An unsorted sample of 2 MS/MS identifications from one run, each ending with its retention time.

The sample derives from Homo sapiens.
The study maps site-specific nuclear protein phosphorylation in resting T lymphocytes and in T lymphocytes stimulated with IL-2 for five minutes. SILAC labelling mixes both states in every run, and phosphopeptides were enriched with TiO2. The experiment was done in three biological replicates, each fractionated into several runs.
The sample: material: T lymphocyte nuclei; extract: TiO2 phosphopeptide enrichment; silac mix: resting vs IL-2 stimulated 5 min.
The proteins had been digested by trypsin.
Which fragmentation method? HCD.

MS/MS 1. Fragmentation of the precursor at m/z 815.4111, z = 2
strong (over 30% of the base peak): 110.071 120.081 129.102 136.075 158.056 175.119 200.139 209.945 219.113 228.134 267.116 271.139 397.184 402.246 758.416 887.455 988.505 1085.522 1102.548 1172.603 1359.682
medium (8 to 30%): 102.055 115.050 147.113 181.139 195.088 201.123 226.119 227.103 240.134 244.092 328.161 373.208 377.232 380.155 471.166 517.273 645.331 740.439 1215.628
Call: (carb)-NLGSINTELQDVQR
Est. probability: 99%
Labelled peaks: imm. E (102.055), b1 (158.056), y1 (175.119), internal IN-CO (200.139), internal SI (201.123), internal IN (228.134), internal QD (244.092), b2 (271.139), b3 (328.161), b4-H2O (397.184), y3 (402.246), y4 (517.273), y5 (645.331), y6 (758.416), y7 (887.455), y8 (988.505), y9-NH3 (1085.522), y9 (1102.548), y10 (1215.628), y12 (1359.682)
Recorded at 89.2 min

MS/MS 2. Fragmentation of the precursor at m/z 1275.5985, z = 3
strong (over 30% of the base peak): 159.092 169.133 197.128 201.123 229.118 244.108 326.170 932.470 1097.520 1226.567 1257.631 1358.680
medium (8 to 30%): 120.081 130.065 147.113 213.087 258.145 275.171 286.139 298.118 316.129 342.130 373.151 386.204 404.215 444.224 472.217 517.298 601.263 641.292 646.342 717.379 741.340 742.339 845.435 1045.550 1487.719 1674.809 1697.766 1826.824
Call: DLGWEPAVERDTNVDEPVEWETPDLSQAEIEQK
Est. probability: 99%
Labelled peaks: y1 (147.113), imm. W (159.092), internal PV-CO (169.133), internal PV (197.128), a2 (201.123), internal PD (213.087), b2 (229.118), internal GW (244.108), a3 (258.145), y2 (275.171), b3 (286.139), internal WE-H2O (298.118), internal WE (316.129), internal EPV (326.170), internal DEP (342.130), internal GWE (373.151), y3-H2O (386.204), y3 (404.215), a4 (444.224), b4 (472.217), y4 (517.298), b5 (601.263), internal PVEWE (641.292), y5 (646.342), y6 (717.379), b13 2+ (742.339), y7 (845.435), y8 (932.470), y9 (1045.550), y11 (1257.631), y12 (1358.680), y13 (1487.719), b15 (1697.766), b16 (1826.824)
Recorded at 108.8 min